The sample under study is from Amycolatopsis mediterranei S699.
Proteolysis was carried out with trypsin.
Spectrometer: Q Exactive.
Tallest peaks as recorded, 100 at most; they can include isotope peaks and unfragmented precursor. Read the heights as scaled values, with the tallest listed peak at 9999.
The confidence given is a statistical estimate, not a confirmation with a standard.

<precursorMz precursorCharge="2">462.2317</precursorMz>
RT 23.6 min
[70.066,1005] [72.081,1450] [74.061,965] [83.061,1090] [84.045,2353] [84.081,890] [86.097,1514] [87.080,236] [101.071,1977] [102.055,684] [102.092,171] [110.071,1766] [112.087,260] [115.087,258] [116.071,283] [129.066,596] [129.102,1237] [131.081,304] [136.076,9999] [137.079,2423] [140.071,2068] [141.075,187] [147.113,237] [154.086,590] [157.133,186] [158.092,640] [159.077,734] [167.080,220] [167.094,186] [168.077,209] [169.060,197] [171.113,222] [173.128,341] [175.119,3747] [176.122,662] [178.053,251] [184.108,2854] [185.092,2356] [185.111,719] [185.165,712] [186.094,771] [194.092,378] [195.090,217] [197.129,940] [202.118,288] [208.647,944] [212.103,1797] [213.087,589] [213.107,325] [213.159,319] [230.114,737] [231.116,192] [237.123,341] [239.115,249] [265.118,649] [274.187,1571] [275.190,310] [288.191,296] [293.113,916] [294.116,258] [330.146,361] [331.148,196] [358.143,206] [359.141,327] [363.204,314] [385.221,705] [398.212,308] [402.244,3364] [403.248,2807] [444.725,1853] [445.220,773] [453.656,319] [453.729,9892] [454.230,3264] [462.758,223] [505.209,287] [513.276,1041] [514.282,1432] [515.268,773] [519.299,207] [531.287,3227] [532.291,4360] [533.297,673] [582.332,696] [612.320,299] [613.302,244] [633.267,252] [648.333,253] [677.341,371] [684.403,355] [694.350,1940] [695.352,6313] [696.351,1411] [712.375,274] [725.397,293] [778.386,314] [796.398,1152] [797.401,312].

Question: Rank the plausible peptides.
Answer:
1. QTYEQVR - 99%

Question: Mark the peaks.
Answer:
72.081: imm(V)
74.061: imm(T)
84.045: imm(E-H2O)
101.071: a1
102.055: imm(E)
112.087: imm(R-NH3)
136.076: imm(Y)
137.079: imm(Y) isotope
158.092: y1-NH3
175.119: y1
176.122: y1 isotope
202.118: a2
212.103: b2-H2O
213.087: b2-NH3
213.107: b2-H2O isotope
230.114: b2
231.116: b2 isotope
274.187: y2
275.190: y2 isotope
385.221: y3-NH3
402.244: y3
513.276: y4-H2O
531.287: y4
694.350: y5

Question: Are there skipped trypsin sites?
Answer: There are none.

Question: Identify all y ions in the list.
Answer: y1, y2, y3, y4 and y5.

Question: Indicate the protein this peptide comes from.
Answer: Peptidase (RAM_47415, A0A9R0P7U6), residues 301 to 307.